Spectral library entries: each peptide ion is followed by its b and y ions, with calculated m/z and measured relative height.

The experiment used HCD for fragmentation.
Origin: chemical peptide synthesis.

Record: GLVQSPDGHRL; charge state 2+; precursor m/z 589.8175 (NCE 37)
  171.113;41 b2
  270.181;16 b3
  288.203;7 y2
  347.685;18 y6 2+
  391.201;6 y7 2+
  425.262;5 y3
  446.220;8 b9 2+
  482.283;89 y4
  485.272;2 b5
  597.310;11 y5
  694.363;100 y6
  781.395;99 y7
  891.432;12 b9
  909.454;58 y8
  1008.522;16 y9

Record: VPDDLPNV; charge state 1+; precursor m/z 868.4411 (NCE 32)
  197.128;7 b2
  232.129;12 y2
  312.155;20 b3
  329.182;100 y3
  427.182;64 b4
  442.266;8 y4
  540.266;51 b5
  637.319;3 b6
  751.362;7 b7
  769.373;10 y7

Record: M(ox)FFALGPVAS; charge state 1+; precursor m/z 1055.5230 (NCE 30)
  295.111;48 b2
  373.208;36 y4
  430.230;31 y5
  442.180;100 b3
  513.217;70 b4
  543.314;12 y6
  614.351;6 y7
  626.301;15 b5
  683.322;14 b6
  761.419;3 y8
  879.443;5 b8

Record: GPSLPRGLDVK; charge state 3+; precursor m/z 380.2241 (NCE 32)
  147.113;81 y1
  155.081;26 b2
  242.114;11 b3
  246.181;100 y2
  361.208;6 y3
  392.737;12 y7 2+
  449.279;4 y8 2+
  492.795;18 y9 2+
  531.314;2 y5
  784.468;18 y7
  893.484;1 b9

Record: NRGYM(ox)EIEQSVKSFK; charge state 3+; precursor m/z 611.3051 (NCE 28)
  147.113;27 y1
  294.181;7 y2
  319.639;27 b5 2+
  381.213;20 y3
  384.161;53 b6 2+
  412.237;13 y7 2+
  440.703;20 b7 2+
  476.759;20 y8 2+
  491.236;27 b4
  505.224;13 b8 2+
  509.308;20 y4
  533.301;13 y9 2+
  597.822;7 y10 2+
  608.377;13 y5
  638.271;27 b5
  695.409;47 y6
  767.314;100 b6
  769.867;7 b13 2+
  823.467;40 y7
  880.398;27 b7
  952.510;67 y8
  1009.441;20 b8

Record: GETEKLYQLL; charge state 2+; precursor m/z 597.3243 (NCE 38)
  132.102;90 y1
  187.071;80 b2
  245.186;75 y2
  288.119;30 b3
  417.162;24 b4
  545.257;23 b5
  658.341;100 b6
  821.404;76 b7
  949.463;36 b8
  1062.547;10 b9

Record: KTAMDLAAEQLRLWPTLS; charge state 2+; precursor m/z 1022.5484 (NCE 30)
  219.134;8 y2
  230.150;12 b2
  301.187;9 b3
  320.182;4 y3
  417.234;100 y4
  432.228;14 b4
  547.254;40 b5
  603.314;22 y5
  660.339;27 b6
  664.853;7 b12 2+
  716.398;2 y6
  721.395;15 b13 2+
  731.376;28 b7
  749.425;1 y13 2+
  802.413;17 b8
  814.435;64 b14 2+
  862.961;12 b15 2+
  872.499;23 y7
  913.485;36 b16 2+
  931.455;11 b9
  970.027;48 b17 2+
  985.583;13 y8
  1059.514;7 b10
  1113.641;20 y9
  1172.598;5 b11
  1242.684;21 y10
  1313.721;40 y11
  1328.699;5 b12
  1384.758;29 y12
  1441.783;6 b13
  1497.842;6 y13

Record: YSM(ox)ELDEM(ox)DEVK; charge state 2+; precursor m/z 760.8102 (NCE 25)
  147.113;17 y1
  246.181;17 y2
  251.103;12 b2
  375.224;8 y3
  398.138;22 b3
  490.251;10 y4
  527.181;33 b4
  635.763;75 y10 2+
  637.286;15 y5
  640.265;14 b5
  679.279;45 y11 2+
  755.292;9 b6
  766.329;29 y6
  881.356;100 y7
  994.440;75 y8
  1123.482;71 y9
  1146.397;2 b9
  1270.518;20 y10
  1275.439;5 b10
  1357.550;14 y11
  1374.508;5 b11

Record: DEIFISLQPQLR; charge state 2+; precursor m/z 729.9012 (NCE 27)
  175.119;6 y1
  245.077;44 b2
  288.203;2 y2
  358.161;54 b3
  477.790;3 y8 2+
  505.229;35 b4
  513.314;56 y4
  551.324;3 y9 2+
  618.313;9 b5
  641.373;26 y5
  705.345;3 b6
  754.457;23 y6
  841.489;100 y7
  954.573;54 y8
  1101.641;49 y9
  1214.726;3 y10

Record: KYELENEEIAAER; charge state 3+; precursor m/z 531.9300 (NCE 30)
  175.119;12 y1
  223.622;3 y4 2+
  280.164;3 y5 2+
  292.166;3 b2
  304.162;7 y2
  375.199;34 y3
  421.208;8 b3
  446.236;100 y4
  453.714;3 b7 2+
  518.235;2 b8 2+
  534.292;11 b4
  559.320;57 y5
  663.335;14 b5
  688.362;24 y6
  777.378;12 b6
  817.405;4 y7
  906.420;20 b7
  931.448;2 y8
  1035.463;27 b8
  1148.547;2 b9

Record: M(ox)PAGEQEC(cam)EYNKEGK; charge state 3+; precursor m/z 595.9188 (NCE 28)
  147.113;9 y1
  204.134;48 y2
  245.095;38 b2
  288.161;1 y5 2+
  316.133;25 b3
  333.177;10 y3
  369.693;11 y6 2+
  373.154;4 b4
  434.214;3 y7 2+
  461.272;8 y4
  502.197;9 b5
  514.229;28 y8 2+
  575.315;20 y5
  578.751;23 y9 2+
  630.255;14 b6
  642.780;42 y10 2+
  707.301;11 y11 2+
  727.290;6 b12 2+
  735.812;100 y12 2+
  738.378;30 y6
  759.298;17 b7
  771.330;91 y13 2+
  791.811;13 b13 2+
  819.857;90 y14 2+
  867.421;19 y7
  919.328;3 b8
  1027.451;17 y8
  1048.371;5 b9
  1156.494;5 y9
  1284.552;1 y10

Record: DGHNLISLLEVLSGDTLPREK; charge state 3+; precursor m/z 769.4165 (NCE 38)
  147.113;34 y1
  310.115;19 b3
  369.182;11 b7 2+
  424.158;25 b4
  425.725;11 b8 2+
  458.248;5 y8 2+
  482.267;5 b9 2+
  529.309;51 y4
  537.242;38 b5
  642.393;10 y5
  650.326;44 b6
  737.358;34 b7
  743.441;61 y6
  850.442;51 b8
  858.468;15 y7
  915.489;48 y8
  963.526;31 b9
  1002.521;100 y9
  1092.568;36 b10
  1115.605;47 y10
  1214.674;5 y11
  1343.717;5 y12